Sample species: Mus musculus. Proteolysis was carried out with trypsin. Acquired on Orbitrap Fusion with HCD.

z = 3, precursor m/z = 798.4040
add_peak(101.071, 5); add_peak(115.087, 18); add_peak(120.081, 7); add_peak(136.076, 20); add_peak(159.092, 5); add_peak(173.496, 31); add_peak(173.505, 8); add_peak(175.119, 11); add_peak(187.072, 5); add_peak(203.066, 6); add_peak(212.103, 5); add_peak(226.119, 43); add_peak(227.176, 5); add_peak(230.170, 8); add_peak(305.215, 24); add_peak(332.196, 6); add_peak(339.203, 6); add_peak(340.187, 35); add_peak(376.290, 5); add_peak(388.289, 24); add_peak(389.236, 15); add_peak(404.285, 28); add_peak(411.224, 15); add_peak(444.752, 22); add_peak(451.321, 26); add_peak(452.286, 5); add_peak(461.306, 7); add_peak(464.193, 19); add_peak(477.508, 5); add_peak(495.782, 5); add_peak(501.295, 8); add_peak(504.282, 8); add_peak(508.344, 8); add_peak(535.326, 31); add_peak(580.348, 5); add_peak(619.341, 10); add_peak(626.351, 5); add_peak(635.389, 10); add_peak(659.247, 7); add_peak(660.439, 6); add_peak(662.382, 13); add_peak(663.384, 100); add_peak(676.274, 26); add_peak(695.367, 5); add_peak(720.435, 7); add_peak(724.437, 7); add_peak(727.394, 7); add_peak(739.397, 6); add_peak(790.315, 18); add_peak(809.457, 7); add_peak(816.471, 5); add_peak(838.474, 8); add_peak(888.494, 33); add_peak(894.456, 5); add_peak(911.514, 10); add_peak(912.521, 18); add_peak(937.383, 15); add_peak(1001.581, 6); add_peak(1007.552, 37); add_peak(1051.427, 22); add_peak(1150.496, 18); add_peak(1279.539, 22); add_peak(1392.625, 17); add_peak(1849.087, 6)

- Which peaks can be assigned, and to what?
  663.384: b3, 226.119: internal QP, 888.494: b5, 535.326: b2, 404.285: b1, 676.274: y5, 305.215: intact tag, 1279.539: y10, 1051.427: y8, 464.193: y3, 790.315: y6, 1150.496: y9, 1392.625: y11, 937.383: y7, 175.119: y1, 635.389: a3, 120.081: imm(F), 659.247: y5-NH3, 339.203: internal PQI, 1001.581: b6, 212.103: internal NP, 101.071: imm(Q), 227.176: internal IL, 376.290: a1, 452.286: internal PQIL

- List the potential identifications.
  {"(+304.21)-VMQPQILEVNFNPDC(+57.02)ER": "99%"}

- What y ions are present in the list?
  y1, y3, y5, y6, y7, y8, y9, y10 and y11.

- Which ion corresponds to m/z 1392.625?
  m/z 1392.625: y11, the last 11 residues (LEVNFNPDCER), charge 1+.

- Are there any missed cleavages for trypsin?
  None.